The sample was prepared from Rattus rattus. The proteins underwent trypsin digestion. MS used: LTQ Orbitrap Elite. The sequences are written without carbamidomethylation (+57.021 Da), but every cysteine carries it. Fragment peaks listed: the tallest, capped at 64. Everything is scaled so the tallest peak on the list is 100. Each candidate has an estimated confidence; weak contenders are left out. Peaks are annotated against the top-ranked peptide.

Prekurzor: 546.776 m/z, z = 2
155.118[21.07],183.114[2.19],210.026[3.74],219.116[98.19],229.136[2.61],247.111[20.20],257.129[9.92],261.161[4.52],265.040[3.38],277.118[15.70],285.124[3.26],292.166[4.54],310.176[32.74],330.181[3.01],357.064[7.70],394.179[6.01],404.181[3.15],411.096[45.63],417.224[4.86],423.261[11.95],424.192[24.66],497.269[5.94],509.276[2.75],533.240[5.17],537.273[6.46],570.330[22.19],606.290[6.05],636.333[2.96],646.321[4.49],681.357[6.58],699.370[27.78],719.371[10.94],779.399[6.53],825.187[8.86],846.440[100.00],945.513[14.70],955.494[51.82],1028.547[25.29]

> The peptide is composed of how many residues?
Residues: 8.

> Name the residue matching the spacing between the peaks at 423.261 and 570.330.
Between the peaks lies a gap of 147.069, matching phenylalanine (F), for which the residue mass is 147.068.

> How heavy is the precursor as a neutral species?
M = (m/z − 1.00728) × 2 = 1091.537 Da.

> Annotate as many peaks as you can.
b2-CH4SO: 183.114
a2: 219.116
b2: 247.111
internal FL: 261.161
internal FE: 277.118
y2-H2O: 292.166
y2: 310.176
b3-CH4SO: 330.181
b3: 394.179
y3: 423.261
internal FEFL: 537.273
y4: 570.330
b5-CH4SO: 606.290
y5-H2O: 681.357
y5: 699.370
y6: 846.440
y7: 945.513

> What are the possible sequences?
1. M(+15.99)VFEFLYK - almost certain

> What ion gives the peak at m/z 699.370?
m/z 699.370 is y5: the last 5 residues (EFLYK), charge 1+.

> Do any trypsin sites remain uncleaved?
No site was missed.

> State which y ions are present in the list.
y2, y3, y4, y5, y6 and y7.

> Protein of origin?
AP-2 complex subunit mu (Ap2m1, P84092, Rattus norvegicus), residues 77 to 84.